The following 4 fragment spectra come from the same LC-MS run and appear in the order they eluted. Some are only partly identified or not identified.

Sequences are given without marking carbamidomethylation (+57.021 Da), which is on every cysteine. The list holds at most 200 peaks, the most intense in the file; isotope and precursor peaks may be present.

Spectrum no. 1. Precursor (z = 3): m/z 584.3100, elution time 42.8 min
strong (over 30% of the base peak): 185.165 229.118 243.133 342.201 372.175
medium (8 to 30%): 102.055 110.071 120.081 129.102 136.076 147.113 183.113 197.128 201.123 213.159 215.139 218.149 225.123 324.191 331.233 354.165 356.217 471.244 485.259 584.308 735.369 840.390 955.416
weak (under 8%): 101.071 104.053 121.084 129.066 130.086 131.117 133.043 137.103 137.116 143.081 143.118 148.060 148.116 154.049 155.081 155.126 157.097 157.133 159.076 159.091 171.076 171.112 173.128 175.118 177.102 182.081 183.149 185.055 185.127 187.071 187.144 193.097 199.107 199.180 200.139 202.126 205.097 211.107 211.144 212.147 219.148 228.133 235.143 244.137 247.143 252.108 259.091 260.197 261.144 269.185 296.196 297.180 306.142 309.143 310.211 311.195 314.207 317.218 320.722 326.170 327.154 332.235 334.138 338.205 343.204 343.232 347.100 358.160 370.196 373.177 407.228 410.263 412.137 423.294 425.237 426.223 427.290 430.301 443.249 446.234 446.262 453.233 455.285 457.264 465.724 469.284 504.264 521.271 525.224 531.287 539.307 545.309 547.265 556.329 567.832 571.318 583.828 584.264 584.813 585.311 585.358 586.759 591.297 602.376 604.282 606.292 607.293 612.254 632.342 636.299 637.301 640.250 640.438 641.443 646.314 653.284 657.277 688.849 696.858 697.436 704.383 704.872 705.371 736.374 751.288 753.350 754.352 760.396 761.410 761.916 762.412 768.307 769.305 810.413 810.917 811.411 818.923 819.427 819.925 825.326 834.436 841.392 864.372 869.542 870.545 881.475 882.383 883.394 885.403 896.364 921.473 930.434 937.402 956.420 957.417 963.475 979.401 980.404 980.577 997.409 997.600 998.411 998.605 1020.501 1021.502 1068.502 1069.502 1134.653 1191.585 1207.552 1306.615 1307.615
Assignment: IDICN[+0.9840]HQGATPLVLAK
ID confidence: 60%
Could also be: IDICNHQGATPLVLAK as its M+1 isotope 30%; IDICNHQ[+0.9840]GATPLVLAK 5%
Taxon: Homo sapiens
Fragment annotation, taking the likeliest candidate: b(3) (342.201) | b(2) (229.118) | a(2) (201.123) | parent+++ (584.308) | y(1)-H2O (129.102) | b(3)-H2O (324.191) | y(1) (147.113) | imm(H) (110.071) | y(2) (218.149) | y(3) (331.233) | y(1)-NH3 (130.086) | y(6) (640.438) | y(9) (869.542) | int(PLV) (310.211) | y(4) (430.301) | b(2)-H2O (211.107) | y(2)-H2O (200.139) | imm(Q) (101.071) | y(6) 13C (641.443) | imm(C(cam)) (133.043) | y(9) 13C (870.545) | y(11)++ (567.832) | int(PLVL) (423.294) | b(3) 13C (343.204) | y(10) (997.600) | y(15)-H2O++ (810.413) | b(7)-H2O (864.372) | y(6)++ (320.722) | a(3) (314.207) | b(7) (882.383) | a(2) 13C (202.126) | y(1) 13C (148.116) | y(3) 13C (332.235) | y(10) 13C (998.605) | y(10)-NH3 (980.577) | y(15)-H2O++ 13C (810.917) | y(11) (1134.653)

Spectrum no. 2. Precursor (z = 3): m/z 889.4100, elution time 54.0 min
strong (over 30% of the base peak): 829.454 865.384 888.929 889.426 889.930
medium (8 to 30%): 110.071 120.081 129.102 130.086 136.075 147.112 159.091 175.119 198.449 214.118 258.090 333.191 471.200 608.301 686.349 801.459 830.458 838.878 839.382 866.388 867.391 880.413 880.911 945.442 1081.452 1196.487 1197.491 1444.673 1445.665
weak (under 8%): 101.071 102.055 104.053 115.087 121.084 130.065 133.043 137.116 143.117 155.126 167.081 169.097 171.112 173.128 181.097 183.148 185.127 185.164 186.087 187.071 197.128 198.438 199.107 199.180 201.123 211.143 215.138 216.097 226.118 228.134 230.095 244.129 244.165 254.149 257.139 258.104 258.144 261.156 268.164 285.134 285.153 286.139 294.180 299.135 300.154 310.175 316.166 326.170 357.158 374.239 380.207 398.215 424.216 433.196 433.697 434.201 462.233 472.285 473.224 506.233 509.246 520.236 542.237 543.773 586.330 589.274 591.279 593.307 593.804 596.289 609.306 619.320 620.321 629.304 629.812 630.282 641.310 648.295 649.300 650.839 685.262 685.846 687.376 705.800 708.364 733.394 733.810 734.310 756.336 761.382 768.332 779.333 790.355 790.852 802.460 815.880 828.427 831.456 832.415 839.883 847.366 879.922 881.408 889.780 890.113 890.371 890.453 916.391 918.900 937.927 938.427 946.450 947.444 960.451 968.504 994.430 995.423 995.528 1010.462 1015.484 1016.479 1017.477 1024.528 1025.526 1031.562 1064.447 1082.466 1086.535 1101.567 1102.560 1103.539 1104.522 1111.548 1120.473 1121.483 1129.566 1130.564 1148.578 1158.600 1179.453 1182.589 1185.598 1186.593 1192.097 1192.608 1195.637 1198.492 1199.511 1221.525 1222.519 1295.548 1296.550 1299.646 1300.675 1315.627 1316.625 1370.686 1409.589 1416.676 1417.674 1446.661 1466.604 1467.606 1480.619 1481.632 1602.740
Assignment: GYERIPIPCVNAVDSEPCPSNYK as its M+1 isotope
ID confidence: 60%
Could also be: GYERIPIPCVN[+0.9840]AVDSEPCPSNYK 25%
The 1 Da shift has two readings: isotope or deamidation.
Taxon: Homo sapiens
Fragment annotation, taking the likeliest candidate: b(7) (829.454) | y(7) (865.384) | y(5) (608.301) | b(7) 13C (830.458) | a(7) (801.459) | y(10) (1196.487) | y(7) 13C (866.388) | y(1)-H2O (129.102) | imm(Y) (136.075) | y(1) (147.112) | int(PCVN) (471.200) | y(10) 13C (1197.491) | y(9) (1081.452) | b(12)++ 13C (686.349) | y(7) 13C2 (867.391) | y(1)-NH3 (130.086) | b(9) (1086.535) | int(PCVNA) (542.237) | y(5) 13C (609.306) | b(5) (619.320) | b(12)++ (685.846) | y(11) (1295.548) | y(11) 13C (1296.550) | b(10) 13C (1186.593) | a(7) 13C (802.460) | b(10)++ (593.307) | y(7)++ (433.196) | int(PCV) (357.158) | b(4) (506.233) | b(7) 13C2 (831.456) | imm(C(cam)) (133.043) | b(10) (1185.598) | y(5)-NH3 (591.279) | y(6) (768.332) | int(VNA) (285.153) | y(14)++ (790.355) | y(14)++ 13C (790.852) | y(7)-H2O (847.366) | y(13) 13C (1481.632) | y(10) 13C2 (1198.492) | b(12) (1370.686) | int(AVD) (286.139) | y(7)++ 13C (433.697) | imm(E) (102.055) | y(2) (310.175) | b(11) (1299.646) | y(16)++ (918.900) | y(8) (994.430) | y(7)++ 13C2 (434.201) | y(3) (424.216) | y(13) (1480.619) | int(PCVNAV) (641.310) | int(PSN) (299.135) | b(5) 13C (620.321) | b(9)++ (543.773) | y(10)-NH3 (1179.453) | b(10)++ 13C (593.804)

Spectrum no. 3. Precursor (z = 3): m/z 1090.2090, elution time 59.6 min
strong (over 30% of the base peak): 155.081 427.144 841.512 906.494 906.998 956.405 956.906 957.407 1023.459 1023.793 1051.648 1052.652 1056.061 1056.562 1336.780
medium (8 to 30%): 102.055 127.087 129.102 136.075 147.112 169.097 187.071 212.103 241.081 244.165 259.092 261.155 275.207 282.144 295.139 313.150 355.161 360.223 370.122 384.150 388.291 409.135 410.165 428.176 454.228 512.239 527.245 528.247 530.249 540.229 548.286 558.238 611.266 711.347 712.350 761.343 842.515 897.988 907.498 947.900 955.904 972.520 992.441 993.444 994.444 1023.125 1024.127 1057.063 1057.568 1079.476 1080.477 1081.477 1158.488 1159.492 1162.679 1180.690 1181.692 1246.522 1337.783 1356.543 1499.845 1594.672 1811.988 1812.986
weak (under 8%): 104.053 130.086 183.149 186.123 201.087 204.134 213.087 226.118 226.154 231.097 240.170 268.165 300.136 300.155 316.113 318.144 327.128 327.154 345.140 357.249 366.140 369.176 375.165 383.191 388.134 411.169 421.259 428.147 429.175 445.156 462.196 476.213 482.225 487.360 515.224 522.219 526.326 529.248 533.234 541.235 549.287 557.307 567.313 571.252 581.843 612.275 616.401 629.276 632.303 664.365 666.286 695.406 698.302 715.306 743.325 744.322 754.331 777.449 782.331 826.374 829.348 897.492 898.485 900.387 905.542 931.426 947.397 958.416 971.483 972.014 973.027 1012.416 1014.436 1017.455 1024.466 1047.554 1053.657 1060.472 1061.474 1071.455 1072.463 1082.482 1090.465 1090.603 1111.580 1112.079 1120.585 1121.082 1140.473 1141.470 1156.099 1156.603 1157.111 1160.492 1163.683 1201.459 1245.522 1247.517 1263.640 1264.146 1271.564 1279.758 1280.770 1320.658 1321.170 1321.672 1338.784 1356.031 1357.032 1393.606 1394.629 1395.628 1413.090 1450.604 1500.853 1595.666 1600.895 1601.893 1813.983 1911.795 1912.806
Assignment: EEEGLANGSAAEPAMPNTYGVEPLPQEVLKK
ID confidence: 99%
Cleavages seen: 23 of 30 | Taxon: Homo sapiens
Fragment annotation: y(9) (1051.648) | y(7) (841.512) | y(19)++ 13C (1056.562) | y(19)++ (1056.061) | y(16)++ (906.494) | y(16)++ 13C (906.998) | y(9) 13C (1052.652) | b(4)-H2O (427.144) | y(12) (1336.780) | b(2)-H2O (241.081) | y(19)++ 13C2 (1057.063) | y(10) (1180.690) | y(16) 13C (1812.986) | y(16) (1811.988) | y(7) 13C (842.515) | y(12) 13C (1337.783) | y(1)-H2O (129.102) | b(5)-H2O (540.229) | y(16)++ 13C2 (907.498) | int(PNT) (313.150) | b(2) (259.092) | y(10) 13C (1181.692) | int(PN) (212.103) | int(EG) (187.071) | imm(Y) (136.075) | y(1) (147.112) | y(13) (1499.845) | b(12) (1158.488) | int(PA) (169.097) | int(PNT-H2O) (295.139) | b(6)-H2O (611.266) | y(16)-NH3++ (897.988) | y(3) (388.291) | y(10)-H2O (1162.679) | int(PQE) (355.161) | int(EGL-H2O) (282.144) | y(17)++ 13C (972.520) | b(5) (558.238) | a(1) (102.055) | b(12) 13C (1159.492) | y(2) (275.207) | int(PQEV) (454.228) | y(19)++ 13C3 (1057.568) | b(3)-H2O (370.122) | b(4) (445.156) | int(PAMPNT) (612.275) | b(6) (629.276) | y(17)++ (972.014) | y(11) (1279.758) | y(16) 13C2 (1813.983) | a(2) (231.097) | y(13) 13C (1500.853) | int(EGL) (300.155) | y(9) 13C2 (1053.657) | y(24)++ 13C (1264.146) | int(PAM) (300.136) | b(12)-NH3 (1141.470) | y(12) 13C2 (1338.784) | y(25)++ (1320.658) | y(21)++ 13C (1156.603) | int(PQEVL) (567.313) | y(20)++ 13C (1121.082) | b(8)-H2O (782.331) | int(PQ) (226.118) | int(GVEP) (383.191) | y(4) (487.360) | y(1)-NH3 (130.086) | b(7) (743.325) | y(21)++ (1156.099) | y(11) 13C (1280.770) | y(25)++ 13C (1321.170) | b(12)-H2O (1140.473) | y(10)-H2O++ (581.843) | int(PQEVLK) (695.406) | b(5)-H2O 13C (541.235) | int(AAEP) (369.176) | y(20)++ (1120.585) | int(PNTYGV) (632.303) | imm(M) (104.053) | int(PNTY) (476.213) | y(10)-H2O 13C (1163.683) | y(20)-H2O++ 13C (1112.079) | y(16)-H2O++ (897.492) | int(AE) (201.087) | int(PLPQEV) (664.365) | y(24)++ (1263.640) | int(PNTYG) (533.234) | y(25)++ 13C2 (1321.672) | b(11)-NH3 (1012.416) | b(7) 13C (744.322) | y(5) (616.401) | y(20)-H2O++ (1111.580) | y(14) (1600.895) | y(16)-NH3++ 13C (898.485) | y(19)-NH3++ (1047.554) | b(3) (388.134) | y(9)++ (526.326) | b(4)-H2O 13C (428.147) | y(14) 13C (1601.893) | b(12) 13C2 (1160.492) | y(21)++ 13C2 (1157.111) | int(EEG) (316.113) | y(17)++ 13C2 (973.027) | y(7)++ (421.259)

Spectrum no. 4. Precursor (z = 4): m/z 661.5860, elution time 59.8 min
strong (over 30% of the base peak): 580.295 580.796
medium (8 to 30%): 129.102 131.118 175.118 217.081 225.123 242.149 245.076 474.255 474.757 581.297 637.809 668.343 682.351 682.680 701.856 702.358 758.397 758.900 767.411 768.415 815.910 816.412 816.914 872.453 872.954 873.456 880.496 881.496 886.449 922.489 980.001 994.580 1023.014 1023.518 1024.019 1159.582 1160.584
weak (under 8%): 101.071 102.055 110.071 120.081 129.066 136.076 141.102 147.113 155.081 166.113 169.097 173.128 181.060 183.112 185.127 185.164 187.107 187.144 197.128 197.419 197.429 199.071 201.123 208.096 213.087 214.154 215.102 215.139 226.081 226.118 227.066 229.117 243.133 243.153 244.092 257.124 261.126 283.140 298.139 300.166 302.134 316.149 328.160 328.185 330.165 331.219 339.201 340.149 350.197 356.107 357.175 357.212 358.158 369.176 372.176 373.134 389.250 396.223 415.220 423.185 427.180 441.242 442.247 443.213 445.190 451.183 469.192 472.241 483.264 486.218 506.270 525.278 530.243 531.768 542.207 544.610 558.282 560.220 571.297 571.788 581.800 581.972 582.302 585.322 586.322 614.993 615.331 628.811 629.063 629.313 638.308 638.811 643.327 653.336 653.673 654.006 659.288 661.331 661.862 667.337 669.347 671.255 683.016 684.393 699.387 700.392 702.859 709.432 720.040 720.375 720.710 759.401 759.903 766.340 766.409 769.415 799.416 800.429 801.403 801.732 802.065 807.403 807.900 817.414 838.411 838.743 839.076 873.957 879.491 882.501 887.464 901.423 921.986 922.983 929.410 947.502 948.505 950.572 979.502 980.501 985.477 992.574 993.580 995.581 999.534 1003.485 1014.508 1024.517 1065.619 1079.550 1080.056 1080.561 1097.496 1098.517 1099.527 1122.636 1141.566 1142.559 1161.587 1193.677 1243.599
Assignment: LQDELSDVIDIKDPDFTPAAERR
ID confidence: 99%
Cleavages seen: 17 of 22 | Taxon: Homo sapiens
Fragment annotation: y(10)++ (580.295) | y(10)++ 13C (580.796) | int(DE) (245.076) | y(8)++ (474.255) | y(14)++ (815.910) | y(15)++ (872.453) | y(10) (1159.582) | y(14)++ 13C (816.412) | y(13)++ 13C (758.900) | y(13)++ (758.397) | y(18)++ 13C (1023.518) | y(15)++ 13C (872.954) | b(2) (242.149) | y(10)++ 13C2 (581.297) | y(18)++ (1023.014) | y(12)++ (701.856) | b(2)-NH3 (225.123) | y(10) 13C (1160.584) | y(11)++ (637.809) | y(15)++ 13C2 (873.456) | y(18)+++ (682.351) | int(DE-CO) (217.081) | y(1) (175.118) | y(8)++ 13C (474.757) | y(18)++ 13C2 (1024.019) | y(16)++ 13C (922.489) | y(14)++ 13C2 (816.914) | y(18)+++ 13C (682.680) | y(12)++ 13C (702.358) | y(17)++ 13C (980.001) | y(18)+++ 13C2 (683.016) | int(EL-CO) (215.139) | imm(F) (120.081) | y(8) (947.502) | int(LS) (201.123) | y(16)++ (921.986) | y(17)++ (979.502) | int(DEL) (358.158) | int(SDV) (302.134) | y(6) (699.387) | y(6)++ (350.197) | y(2) (331.219) | y(11)++ 13C (638.308) | int(LS-CO) (173.128) | y(13)++ 13C2 (759.401) | y(19)+++ 13C (720.375) | y(2)++ (166.113) | int(QD) (244.092) | int(LSD) (316.149) | b(3) (357.175) | y(19)++ 13C (1080.056) | imm(Q) (101.071) | b(4)-NH3 (469.192) | imm(E) (102.055) | int(DIKD) (472.241) | y(10)-NH3 (1142.559) | y(16)+++ (614.993) | int(EL) (243.133) | y(10)++ 13C3 (581.800) | y(10) 13C2 (1161.587) | y(19)++ (1079.550) | y(8) 13C (948.505) | y(15)+++ 13C (582.302) | y(17)++ 13C2 (980.501) | int(DVI) (328.185) | y(16)+++ 13C (615.331) | int(LSDV) (415.220) | y(17)+++ (653.336) | y(12)++ 13C2 (702.859) | y(15)+++ (581.972) | y(15)++ 13C3 (873.957) | y(18)++ 13C3 (1024.517) | b(3)-NH3 (340.149) | y(17)+++ 13C (653.673) | y(21)+++ 13C2 (802.065) | int(DELS) (445.190) | y(19)+++ (720.040) | y(6) 13C (700.392) | int(LSD-H2O) (298.139) | int(DIK) (357.212) | int(DE-H2O) (227.066) | int(DP) (213.087) | y(14)++ 13C3 (817.414) | y(17)+++ 13C2 (654.006) | int(ID) (229.117) | a(2) (214.154) | int(DV-CO) (187.107) | y(14)-NH3++ 13C (807.900) | int(DVID) (443.213) | int(PA) (169.097) | int(ELS) (330.165) | y(19)++ 13C2 (1080.561) | y(21)+++ 13C (801.732) | int(PA-CO) (141.102) | int(LS-H2O) (183.112) | b(4) (486.218) | y(13)++ 13C3 (759.903) | y(11)++ 13C2 (638.811) | y(9)++ (531.768) | int(DV) (215.102) | y(19)+++ 13C2 (720.710) | y(21)+++ (801.403) | int(PAAE) (369.176) | b(2) 13C (243.153) | y(16)++ 13C2 (922.983) | y(10)-H2O (1141.566) | y(18)-NH3++ (1014.508) | int(QDE) (373.134) | y(14)-NH3++ (807.403) | int(PAAER) (525.278)

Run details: Sample organism: Homo sapiens. Conditions of this sample: strain: HEK293; material: cells; extract: total proteome; method: SILAC labelling; fraction: 03. The proteins were cleaved with trypsin. The method of fragmentation was HCD.